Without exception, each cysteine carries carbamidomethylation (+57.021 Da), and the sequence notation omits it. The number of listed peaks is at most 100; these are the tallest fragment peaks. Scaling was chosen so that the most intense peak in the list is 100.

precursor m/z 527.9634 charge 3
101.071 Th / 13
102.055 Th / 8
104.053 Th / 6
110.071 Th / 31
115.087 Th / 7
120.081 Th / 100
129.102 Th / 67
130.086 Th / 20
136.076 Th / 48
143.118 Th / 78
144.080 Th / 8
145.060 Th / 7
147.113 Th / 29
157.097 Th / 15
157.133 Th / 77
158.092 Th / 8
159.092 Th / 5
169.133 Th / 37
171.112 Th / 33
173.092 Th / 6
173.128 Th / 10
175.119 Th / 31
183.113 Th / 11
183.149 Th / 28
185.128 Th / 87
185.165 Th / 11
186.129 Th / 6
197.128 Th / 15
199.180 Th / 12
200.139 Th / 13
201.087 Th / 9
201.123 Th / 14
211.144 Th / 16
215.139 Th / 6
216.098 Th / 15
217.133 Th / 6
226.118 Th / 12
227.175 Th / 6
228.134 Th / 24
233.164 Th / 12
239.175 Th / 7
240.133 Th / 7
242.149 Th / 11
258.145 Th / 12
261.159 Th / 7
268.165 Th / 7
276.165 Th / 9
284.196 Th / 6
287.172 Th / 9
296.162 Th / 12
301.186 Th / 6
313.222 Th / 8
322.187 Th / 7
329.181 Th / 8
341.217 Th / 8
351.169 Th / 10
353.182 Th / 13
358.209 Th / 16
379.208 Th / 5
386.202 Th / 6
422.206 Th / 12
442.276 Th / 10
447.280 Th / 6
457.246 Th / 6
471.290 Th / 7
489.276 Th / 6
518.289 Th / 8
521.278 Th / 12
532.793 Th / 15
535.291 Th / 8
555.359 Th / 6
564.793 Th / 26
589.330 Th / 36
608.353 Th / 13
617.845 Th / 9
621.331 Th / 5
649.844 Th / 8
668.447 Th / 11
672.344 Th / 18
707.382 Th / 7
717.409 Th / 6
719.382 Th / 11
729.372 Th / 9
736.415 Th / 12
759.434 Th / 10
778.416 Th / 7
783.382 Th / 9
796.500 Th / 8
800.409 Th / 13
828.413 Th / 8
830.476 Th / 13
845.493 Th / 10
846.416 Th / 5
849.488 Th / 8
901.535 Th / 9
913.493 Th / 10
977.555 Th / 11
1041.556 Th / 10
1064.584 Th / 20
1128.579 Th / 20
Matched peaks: immonium Q = 101.071, immonium M = 104.053, immonium H = 110.071, y1-18 = 129.102, y1-17 = 130.086, y1 = 147.113, a2 = 157.133, b2 = 185.128, internal SGA = 216.098, internal AVG = 228.134, internal GIS-18 = 240.133, internal GAI = 242.149, internal GIS = 258.145, b3 = 284.196, y3-64 = 287.172, a4 = 313.222, internal HLA = 322.187, internal ISGA = 329.181, b4 = 341.217, y3 = 351.169, y4-64 = 358.209, internal IQH = 379.208, y4 = 422.206, y8(2+) = 457.246, y5-64 = 471.290, y10-64(2+) = 489.276, y10(2+) = 521.278, y11-64(2+) = 532.793, y5 = 535.291, y11(2+) = 564.793, y6-64 = 608.353, y13-64(2+) = 617.845, y12(2+) = 621.331, y13(2+) = 649.844, y6 = 672.344, y7-17 = 783.382, y7 = 800.409, y8-64 = 849.488, y8 = 913.493, y10-64 = 977.555, y10 = 1041.556, y11-64 = 1064.584, y11 = 1128.579
Putative peptide: IAVGISGAIQHLAGM(+15.99)K, firm
Modifications: oxidation on M15
Precursor error: -1.6 ppm
Explained intensity: 46%
Bonds covered: 12 of 15
Protein: Electron transfer flavoprotein subunit alpha, mitochondrial (ETFA, P13804)
Residues whose order the peaks leave open: I1-A2, G7-A8, G14-M15

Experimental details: The analysed material came from Homo sapiens. Conditions of this sample: material: liver tissue; method: LC-MS/MS, Q Exactive HF. Fragmentation mode: HCD.